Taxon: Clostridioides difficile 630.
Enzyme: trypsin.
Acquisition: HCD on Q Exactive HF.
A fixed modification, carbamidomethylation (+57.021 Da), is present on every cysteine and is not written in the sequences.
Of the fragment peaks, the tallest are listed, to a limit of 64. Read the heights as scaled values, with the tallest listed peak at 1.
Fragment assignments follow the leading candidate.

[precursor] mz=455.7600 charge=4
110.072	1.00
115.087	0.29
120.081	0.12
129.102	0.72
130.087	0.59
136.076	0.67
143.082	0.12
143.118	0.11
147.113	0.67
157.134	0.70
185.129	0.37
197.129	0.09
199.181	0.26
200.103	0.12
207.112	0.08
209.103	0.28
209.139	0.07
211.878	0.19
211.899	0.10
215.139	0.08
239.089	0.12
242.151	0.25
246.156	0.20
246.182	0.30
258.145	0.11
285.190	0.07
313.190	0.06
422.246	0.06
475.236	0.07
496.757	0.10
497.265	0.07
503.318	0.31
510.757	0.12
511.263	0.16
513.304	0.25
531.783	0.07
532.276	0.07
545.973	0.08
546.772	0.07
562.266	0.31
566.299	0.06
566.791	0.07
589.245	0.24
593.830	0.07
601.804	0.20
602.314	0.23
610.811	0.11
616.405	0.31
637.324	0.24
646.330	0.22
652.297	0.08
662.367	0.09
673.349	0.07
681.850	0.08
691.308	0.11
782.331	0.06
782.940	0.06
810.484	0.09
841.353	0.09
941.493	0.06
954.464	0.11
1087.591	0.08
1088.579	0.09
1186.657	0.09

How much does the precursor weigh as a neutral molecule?
In daltons, 1819.011, from (m/z − 1.00728) × 4.

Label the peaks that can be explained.
mz,ion
147.113,y1
246.182,y2
503.318,y5
616.405,y6
810.484,y8
1087.591,y10
1186.657,y11
593.830,y11^2+
662.367,y12^2+
782.940,y15^2+
545.973,y16^3+
185.129,b2
313.190,b4
129.102,y1-18
130.087,y1-17
497.265,b10-17^2+
157.134,a2
115.087,internal AA-28
143.082,internal AA
200.103,internal AAG
209.103,internal AH
242.151,internal AGL
258.145,internal SAV
110.072,immonium H
136.076,immonium Y

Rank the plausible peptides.
IAAGLAHVNYGHISAVVK [99%]